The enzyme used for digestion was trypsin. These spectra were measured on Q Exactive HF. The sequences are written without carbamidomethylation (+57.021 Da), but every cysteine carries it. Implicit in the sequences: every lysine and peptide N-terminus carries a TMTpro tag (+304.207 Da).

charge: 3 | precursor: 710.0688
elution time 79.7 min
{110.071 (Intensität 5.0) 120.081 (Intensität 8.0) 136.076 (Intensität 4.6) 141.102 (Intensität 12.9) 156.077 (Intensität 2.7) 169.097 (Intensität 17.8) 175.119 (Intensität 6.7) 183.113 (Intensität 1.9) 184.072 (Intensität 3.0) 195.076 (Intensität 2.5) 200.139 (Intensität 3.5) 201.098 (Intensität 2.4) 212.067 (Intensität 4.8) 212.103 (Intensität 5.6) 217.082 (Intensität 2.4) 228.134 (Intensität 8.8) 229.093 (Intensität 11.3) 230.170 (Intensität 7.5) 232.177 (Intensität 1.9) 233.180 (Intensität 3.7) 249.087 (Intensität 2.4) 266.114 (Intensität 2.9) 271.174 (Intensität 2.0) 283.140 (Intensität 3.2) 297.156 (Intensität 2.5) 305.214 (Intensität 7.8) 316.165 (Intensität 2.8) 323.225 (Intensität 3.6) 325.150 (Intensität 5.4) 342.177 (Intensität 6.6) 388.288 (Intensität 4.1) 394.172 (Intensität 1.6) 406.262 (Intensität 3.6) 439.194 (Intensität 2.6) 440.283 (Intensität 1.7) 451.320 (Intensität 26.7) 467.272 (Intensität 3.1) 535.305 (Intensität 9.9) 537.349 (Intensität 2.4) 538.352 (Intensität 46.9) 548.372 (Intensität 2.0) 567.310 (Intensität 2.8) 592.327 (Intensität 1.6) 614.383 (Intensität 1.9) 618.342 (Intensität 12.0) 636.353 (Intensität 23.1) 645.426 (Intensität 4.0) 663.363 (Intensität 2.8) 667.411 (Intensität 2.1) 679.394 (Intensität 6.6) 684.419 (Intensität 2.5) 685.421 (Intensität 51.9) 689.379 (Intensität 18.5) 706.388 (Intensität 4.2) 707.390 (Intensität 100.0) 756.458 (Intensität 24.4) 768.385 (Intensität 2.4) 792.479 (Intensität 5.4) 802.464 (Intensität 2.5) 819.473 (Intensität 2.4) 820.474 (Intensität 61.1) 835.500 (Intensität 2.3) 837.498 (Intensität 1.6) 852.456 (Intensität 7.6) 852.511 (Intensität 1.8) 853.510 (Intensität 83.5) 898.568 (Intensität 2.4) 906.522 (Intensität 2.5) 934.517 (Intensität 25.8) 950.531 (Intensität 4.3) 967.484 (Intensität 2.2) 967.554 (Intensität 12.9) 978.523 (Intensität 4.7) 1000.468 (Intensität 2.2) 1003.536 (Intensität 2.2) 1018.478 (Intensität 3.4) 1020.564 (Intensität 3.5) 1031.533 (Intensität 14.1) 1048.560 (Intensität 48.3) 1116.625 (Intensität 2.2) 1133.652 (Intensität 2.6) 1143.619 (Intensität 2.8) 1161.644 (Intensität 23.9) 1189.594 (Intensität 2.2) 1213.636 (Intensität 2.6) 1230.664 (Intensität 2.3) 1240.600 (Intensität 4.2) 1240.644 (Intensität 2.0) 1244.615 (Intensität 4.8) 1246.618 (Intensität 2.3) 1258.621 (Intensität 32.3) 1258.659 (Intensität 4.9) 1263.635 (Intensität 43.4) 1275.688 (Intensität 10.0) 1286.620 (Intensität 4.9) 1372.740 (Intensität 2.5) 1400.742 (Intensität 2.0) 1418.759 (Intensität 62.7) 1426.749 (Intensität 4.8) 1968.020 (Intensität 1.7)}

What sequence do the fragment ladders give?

Converting the precursor at m/z 710.0688 (3+) to neutral mass gives 2127.185 Da.

y series (read from the C-terminus; start 19.018, water plus a proton):
y1 451.320: +432.302 = K(+304.21)
y2 538.352: +87.032 = S
y3 685.421: +147.069 = F
y4 756.458: +71.037 = A
y5 853.510: +97.052 = P
y6 967.554: +114.044 = N
Going from the last y ion to the whole peptide (MH+): 1160.64 = residues left unassigned

b ions, from the N-terminus, starting at a proton (1.007):
b1 406.262: +405.255 = T with the terminal +304.21
b2 535.305: +129.043 = E
b3 636.353: +101.048 = T
b4 707.390: +71.037 = A
b5 820.474: +113.084 = L/I
b6 934.517: +114.043 = N
b7 1048.560: +114.043 = N
b8 1161.644: +113.084 = L/I
b9 1275.688: +114.044 = N
b10 1372.740: +97.052 = P

The sequence assigned to this spectrum is TETAINNLNPAFSK, and its computed mass is 2127.182 Da. Telling L from I takes more than these masses.

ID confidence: almost certain
Fragment annotation: imm F = 120.081, int(PA-CO) = 141.102, int(PA) = 169.097, int(IN-CO) = 200.139, int(NN-CO) = 201.098, int(NP) = 212.103, int(IN) = 228.134, int(NN) = 229.093, int(NPA) = 283.140, whole tag = 305.214, int(PAF) = 316.165, int(INN) = 342.177, b1 = 406.262, y1 = 451.320, b2 = 535.305, y2 = 538.352, b3-H2O = 618.342, b3 = 636.353, y3-H2O = 667.411, a4 = 679.394, y3 = 685.421, b4-H2O = 689.379, b4 = 707.390, y4 = 756.458, a5 = 792.479, b5-H2O = 802.464, b5 = 820.474, y5-H2O = 835.500, y5 = 853.510, a6 = 906.522, b6 = 934.517, y6-NH3 = 950.531, y6 = 967.554, a7 = 1020.564, b7-NH3 = 1031.533, b7 = 1048.560, a8 = 1133.652, b8 = 1161.644, b9-NH3 = 1258.659, b9 = 1275.688, b10 = 1372.740, b11-NH3 = 1426.749
Apparently also in the isolation window: FDNSYSLLR [z=2] - y1 = 175.119, b2 = 567.310, b4 = 768.385, y7 = 852.456, y8 = 967.484, b6 = 1018.478